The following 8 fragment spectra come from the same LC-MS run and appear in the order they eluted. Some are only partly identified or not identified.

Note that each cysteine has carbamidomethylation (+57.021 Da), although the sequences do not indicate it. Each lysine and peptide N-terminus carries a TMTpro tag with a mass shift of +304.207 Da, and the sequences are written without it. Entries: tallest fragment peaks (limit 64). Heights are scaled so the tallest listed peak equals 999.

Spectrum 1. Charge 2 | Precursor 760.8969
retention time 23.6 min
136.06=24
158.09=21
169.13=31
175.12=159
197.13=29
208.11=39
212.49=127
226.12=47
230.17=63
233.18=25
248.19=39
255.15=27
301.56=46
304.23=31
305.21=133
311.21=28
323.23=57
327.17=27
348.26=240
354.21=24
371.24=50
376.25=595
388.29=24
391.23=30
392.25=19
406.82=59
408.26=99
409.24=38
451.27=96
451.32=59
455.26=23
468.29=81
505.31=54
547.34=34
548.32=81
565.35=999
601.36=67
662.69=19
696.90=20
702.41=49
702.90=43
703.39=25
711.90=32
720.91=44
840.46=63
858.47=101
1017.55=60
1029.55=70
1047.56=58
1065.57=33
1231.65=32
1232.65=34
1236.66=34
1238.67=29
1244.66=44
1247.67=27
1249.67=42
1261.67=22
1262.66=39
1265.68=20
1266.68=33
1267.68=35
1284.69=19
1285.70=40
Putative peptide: APQTSS[Phospho]PPPVR
Reliability: 90%
Other possibilities: APQTS[Phospho]SPPPVR 10%
These differ only in where the modification sits.
Peak assignments, assuming the first:
565.35: y5
376.25: b1
348.26: a1
175.12: y1
305.21: intact tag
858.47: b6-H3PO4
451.27: y4-NH3
548.32: y5-NH3
468.29: y4
601.36: b3
1047.56: y10-H3PO4
371.24: y3
702.41: b4
226.12: int PQ
711.90: p-H3PO4++
169.13: int PV-CO
391.23: int PPPV
197.13: int PV
327.17: int PQT
354.21: y3-NH3
158.09: y1-NH3

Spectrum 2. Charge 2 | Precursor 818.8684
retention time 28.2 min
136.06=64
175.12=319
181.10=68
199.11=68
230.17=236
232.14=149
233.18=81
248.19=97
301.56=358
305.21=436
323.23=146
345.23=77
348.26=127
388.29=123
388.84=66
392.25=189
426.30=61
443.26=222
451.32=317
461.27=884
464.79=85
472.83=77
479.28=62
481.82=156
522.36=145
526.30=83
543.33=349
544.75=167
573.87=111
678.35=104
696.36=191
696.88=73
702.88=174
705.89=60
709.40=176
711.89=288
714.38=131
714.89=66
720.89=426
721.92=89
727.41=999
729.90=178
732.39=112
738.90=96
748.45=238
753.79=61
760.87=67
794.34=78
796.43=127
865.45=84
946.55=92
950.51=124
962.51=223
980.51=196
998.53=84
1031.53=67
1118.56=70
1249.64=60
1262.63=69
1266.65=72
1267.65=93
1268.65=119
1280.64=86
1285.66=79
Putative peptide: SS[Phospho]PSS[Phospho]PSPTLGR
Reliability: 55%
Other possibilities: SS[Phospho]PSSPS[Phospho]PTLGR 30%; SSPS[Phospho]S[Phospho]PSPTLGR 10%
These differ only in where the modification sits.
Peak assignments, assuming the first:
727.41: y7
461.27: b2-H3PO4
305.21: intact tag
543.33: y5
175.12: y1
980.51: y10-H3PO4
392.25: b1
709.40: y7-H2O
232.14: y2
796.43: y8-H3PO4
526.30: y5-NH3
345.23: y3

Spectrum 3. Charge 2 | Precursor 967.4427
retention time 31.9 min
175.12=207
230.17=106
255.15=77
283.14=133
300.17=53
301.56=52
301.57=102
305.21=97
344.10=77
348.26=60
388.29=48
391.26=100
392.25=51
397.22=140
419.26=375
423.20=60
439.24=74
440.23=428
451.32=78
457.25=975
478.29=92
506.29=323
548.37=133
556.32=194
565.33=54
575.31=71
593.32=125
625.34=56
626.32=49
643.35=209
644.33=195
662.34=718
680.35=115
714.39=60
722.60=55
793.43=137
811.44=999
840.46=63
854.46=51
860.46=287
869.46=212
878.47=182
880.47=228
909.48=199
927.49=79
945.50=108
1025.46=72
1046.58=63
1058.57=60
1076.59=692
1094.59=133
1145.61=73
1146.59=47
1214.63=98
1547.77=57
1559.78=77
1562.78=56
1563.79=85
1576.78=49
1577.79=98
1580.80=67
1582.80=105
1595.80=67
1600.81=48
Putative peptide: NSSS[Phospho]PVS[Phospho]PASVPGQR
Reliability: 95%
Peak assignments:
811.44: y8
457.25: y4
662.34: b4-H3PO4
1076.59: y11-H3PO4
440.23: y4-NH3
419.26: b1
506.29: b2
880.47: y9-H3PO4
643.35: y6
175.12: y1
556.32: y5
397.22: y8-H2O++
793.43: y8-H2O
283.14: int PGQ
593.32: b3
391.26: a1
305.21: intact tag
478.29: a2
439.24: y4-H2O
1025.46: b7-H3PO4
575.31: b3-H2O
714.39: y7
625.34: y6-H2O
565.33: a3
626.32: y6-NH3

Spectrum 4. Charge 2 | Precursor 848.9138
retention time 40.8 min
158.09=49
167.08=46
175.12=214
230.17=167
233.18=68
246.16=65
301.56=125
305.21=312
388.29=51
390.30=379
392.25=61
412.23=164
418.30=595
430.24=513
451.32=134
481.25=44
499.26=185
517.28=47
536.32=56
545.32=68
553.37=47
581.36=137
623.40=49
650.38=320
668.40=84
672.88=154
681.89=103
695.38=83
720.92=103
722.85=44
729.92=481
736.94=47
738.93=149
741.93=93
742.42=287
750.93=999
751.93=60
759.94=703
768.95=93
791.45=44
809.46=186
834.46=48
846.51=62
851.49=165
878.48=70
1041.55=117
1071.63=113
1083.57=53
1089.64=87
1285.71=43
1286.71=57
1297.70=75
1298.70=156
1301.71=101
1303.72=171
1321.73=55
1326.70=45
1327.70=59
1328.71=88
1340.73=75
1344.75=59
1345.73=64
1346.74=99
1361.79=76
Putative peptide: IYS[Phospho]PVRS[Phospho]PSAR
Reliability: 98%
Peak assignments:
418.30: b1
430.24: y4
390.30: a1
650.38: b3-H3PO4
305.21: intact tag
175.12: y1
499.26: y5-H3PO4
851.49: y8-H3PO4
412.23: y4-H2O
581.36: b2
246.16: y2
846.51: b5-H3PO4
158.09: y1-NH3
553.37: a2

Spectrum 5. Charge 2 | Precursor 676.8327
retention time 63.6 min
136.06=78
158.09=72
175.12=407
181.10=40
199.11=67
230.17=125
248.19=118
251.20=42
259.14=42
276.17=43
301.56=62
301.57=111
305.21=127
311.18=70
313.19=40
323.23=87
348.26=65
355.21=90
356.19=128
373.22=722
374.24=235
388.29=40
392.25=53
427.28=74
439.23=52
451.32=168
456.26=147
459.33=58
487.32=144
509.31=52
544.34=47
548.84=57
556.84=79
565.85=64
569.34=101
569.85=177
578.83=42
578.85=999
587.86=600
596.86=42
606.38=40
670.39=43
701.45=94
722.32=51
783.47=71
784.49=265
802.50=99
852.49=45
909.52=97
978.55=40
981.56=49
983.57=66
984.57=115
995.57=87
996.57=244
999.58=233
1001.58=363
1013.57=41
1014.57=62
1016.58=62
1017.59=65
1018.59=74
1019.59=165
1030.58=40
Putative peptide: S[Phospho]LTLT[Phospho]PTR
Reliability: 99%
Peak assignments:
373.22: y3
175.12: y1
456.26: y4-H3PO4
487.32: b2-H3PO4
356.19: y3-NH3
305.21: intact tag
569.34: y5-H3PO4
701.45: b4-H3PO4
355.21: y3-H2O
158.09: y1-NH3
783.47: y7-H3PO4
392.25: y7-H3PO4++
670.39: y6-H3PO4
276.17: y2
259.14: y2-NH3

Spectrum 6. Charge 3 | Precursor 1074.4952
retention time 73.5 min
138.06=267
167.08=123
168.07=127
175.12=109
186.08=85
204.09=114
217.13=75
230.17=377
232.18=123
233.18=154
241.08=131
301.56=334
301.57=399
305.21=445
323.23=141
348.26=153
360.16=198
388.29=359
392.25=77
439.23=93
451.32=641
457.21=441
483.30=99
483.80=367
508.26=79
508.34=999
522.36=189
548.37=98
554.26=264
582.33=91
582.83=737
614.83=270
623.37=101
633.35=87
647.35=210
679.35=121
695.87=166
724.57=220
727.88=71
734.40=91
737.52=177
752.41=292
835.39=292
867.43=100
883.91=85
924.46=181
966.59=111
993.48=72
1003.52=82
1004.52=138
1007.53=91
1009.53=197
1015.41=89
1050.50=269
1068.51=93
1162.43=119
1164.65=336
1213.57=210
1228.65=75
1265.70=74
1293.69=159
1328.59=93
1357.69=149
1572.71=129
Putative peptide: KNDM[Oxidation]DEPPPFDYGS[Phospho]GDEDGK
Reliability: 99%
Peak assignments:
508.34: y2
451.32: y1
305.21: intact tag
457.21: int PPFD
483.80: b3++
1164.65: b5-CH4SO
835.39: y13-H3PO4++
752.41: y4
614.83: b5++
1050.50: y8-H3PO4
554.26: int PPPFD
1213.57: y9-H3PO4
360.16: int PFD
924.46: y6
737.52: b1
1293.69: b6-CH4SO
1357.69: b6
1572.71: y12-H3PO4
679.35: b6++
966.59: b3
623.37: y3
867.43: y5
1328.59: y10-H3PO4
439.23: int PPPF
734.40: y4-H2O
883.91: y14-H3PO4++
1228.65: b5
993.48: y7-H3PO4
727.88: b7++

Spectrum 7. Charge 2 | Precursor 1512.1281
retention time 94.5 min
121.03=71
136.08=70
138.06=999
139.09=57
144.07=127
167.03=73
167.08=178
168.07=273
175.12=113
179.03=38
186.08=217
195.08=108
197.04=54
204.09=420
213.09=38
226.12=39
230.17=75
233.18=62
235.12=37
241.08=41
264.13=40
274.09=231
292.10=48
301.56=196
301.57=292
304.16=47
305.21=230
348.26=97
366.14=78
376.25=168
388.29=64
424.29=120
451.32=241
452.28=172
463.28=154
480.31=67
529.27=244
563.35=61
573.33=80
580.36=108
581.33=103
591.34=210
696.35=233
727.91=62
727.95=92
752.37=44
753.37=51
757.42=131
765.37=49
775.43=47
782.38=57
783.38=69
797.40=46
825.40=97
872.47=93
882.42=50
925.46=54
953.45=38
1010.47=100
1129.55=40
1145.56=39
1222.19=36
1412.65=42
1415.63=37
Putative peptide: FEDEGAGFEES[Phospho]S[Phospho]ETGDYEEK
Reliability: 80%
Other possibilities: FEDEGAGFEESS[Phospho]ET[Phospho]GDYEEK 5%; FEDEGAGFEES[Phospho]SET[Phospho]GDYEEK 5%
These differ only in where the modification sits.
Peak assignments, assuming the first:
451.32: y1
696.35: b3
305.21: intact tag
452.28: b1
424.29: a1
580.36: y2
581.33: b2
1010.47: b7
825.40: b4
872.47: y4
136.08: imm(Y)
925.46: a6
882.42: b5
797.40: a4
1145.56: y7
953.45: b6
1415.63: b10

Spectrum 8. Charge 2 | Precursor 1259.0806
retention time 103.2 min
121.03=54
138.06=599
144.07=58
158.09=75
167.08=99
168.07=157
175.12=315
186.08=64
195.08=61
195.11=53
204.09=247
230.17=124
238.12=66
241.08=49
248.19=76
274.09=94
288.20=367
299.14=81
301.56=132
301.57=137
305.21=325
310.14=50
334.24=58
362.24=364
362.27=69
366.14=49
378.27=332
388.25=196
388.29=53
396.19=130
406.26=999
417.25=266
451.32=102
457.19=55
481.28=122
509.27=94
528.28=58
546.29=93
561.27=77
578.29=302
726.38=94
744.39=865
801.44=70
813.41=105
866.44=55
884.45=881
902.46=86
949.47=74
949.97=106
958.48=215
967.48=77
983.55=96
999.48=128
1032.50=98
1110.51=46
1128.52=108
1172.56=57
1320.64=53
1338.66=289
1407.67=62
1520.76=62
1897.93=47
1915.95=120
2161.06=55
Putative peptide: TPPSNLS[Phospho]PIEDAS[Phospho]PTEELR
Reliability: 98%
Peak assignments:
406.26: b1
884.45: y8-H3PO4
744.39: y6
288.20: y2
378.27: a1
305.21: intact tag
175.12: y1
1338.66: y12-H3PO4
417.25: y3
396.19: int PPSN
999.48: y9-H3PO4
1128.52: y10-H3PO4
813.41: y7-H3PO4
983.55: b7-H3PO4
726.38: y6-H2O
509.27: int PPSNL
546.29: y4
299.14: int PSN
158.09: y1-NH3
801.44: b5
528.28: y4-H2O
457.19: int PTEE
195.11: int PP

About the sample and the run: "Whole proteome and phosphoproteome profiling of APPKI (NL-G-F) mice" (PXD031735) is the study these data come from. The specimen is from Mus musculus. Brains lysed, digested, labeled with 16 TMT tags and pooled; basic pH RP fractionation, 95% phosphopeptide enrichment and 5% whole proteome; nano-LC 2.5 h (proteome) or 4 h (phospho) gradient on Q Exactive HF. Protein cleavage by trypsin. Setup: Q Exactive HF, HCD.